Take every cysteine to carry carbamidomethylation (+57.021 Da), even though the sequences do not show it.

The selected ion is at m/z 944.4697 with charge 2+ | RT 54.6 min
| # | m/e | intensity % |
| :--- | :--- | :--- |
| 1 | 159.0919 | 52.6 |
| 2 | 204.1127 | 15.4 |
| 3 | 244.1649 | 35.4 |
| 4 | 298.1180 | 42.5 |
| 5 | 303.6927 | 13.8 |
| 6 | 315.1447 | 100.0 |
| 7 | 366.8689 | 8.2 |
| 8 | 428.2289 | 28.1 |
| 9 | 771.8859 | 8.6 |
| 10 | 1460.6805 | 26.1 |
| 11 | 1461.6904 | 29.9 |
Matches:
- WQLPENWTFVDEVPK [0.60]
Precursor neutral mass: 1886.925 Da
Marked peaks:
159.0919  Imm-W
244.1649  y2
298.1180  b2-NH3
315.1447  b2
428.2289  b3
1460.6805  y12
1461.6904  y12 isotope

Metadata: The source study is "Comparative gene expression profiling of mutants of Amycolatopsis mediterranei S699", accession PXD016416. Material from Amycolatopsis mediterranei S699 was analysed. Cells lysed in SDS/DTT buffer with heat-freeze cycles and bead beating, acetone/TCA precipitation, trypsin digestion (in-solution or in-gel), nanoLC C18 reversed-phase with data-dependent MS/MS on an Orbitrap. Recorded for this sample: material: cells. The protease used was trypsin. Mass spectrometer: Q Exactive.